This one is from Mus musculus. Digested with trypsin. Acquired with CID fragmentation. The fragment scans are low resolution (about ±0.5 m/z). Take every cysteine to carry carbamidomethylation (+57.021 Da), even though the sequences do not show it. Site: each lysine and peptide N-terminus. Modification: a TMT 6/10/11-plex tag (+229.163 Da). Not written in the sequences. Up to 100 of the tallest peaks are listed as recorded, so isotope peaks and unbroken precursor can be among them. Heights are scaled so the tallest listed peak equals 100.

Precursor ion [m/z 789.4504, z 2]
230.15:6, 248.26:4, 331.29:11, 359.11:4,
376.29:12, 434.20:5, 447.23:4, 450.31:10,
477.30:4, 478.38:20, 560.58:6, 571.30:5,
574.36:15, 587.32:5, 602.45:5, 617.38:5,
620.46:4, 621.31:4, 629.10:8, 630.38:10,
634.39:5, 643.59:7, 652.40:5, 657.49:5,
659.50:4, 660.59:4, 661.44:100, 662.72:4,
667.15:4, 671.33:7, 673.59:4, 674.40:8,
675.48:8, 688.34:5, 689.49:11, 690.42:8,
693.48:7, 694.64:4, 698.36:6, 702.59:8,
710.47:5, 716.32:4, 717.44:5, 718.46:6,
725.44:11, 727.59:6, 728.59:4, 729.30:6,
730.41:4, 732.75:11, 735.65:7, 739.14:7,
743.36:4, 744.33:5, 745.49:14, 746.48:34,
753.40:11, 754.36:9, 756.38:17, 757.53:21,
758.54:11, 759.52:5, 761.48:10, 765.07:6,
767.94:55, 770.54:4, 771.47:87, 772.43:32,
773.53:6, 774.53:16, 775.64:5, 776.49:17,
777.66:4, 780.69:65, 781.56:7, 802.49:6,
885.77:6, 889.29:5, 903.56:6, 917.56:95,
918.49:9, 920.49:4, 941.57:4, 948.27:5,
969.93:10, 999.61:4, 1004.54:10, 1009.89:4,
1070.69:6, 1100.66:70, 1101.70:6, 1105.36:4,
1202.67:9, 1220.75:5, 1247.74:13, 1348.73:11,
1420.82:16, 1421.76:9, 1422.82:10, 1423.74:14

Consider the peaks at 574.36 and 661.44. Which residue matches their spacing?
gap=87.08; residue=serine (S); residue mass=87.03

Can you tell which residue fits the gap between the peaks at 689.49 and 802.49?
Peak-to-peak difference 113.00; matches leucine or isoleucine (L/I), residue mass 113.08.

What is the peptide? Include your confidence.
{"TFPNIDSPTK": "almost certain"}

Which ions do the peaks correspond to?
b1 331.29; y1 376.29; a2 450.31; y2 477.30; b2 478.38; y3 574.36; y4 661.44; b4-H2O 671.33; b4 689.49; a5 774.53; y5 776.49; y5 isotope 777.66; prec-H2O 2+ 780.69; b5 802.49; b6 917.56; b6 isotope 918.49; b7 1004.54; y8 1100.66; b9 1202.67; y9 1247.74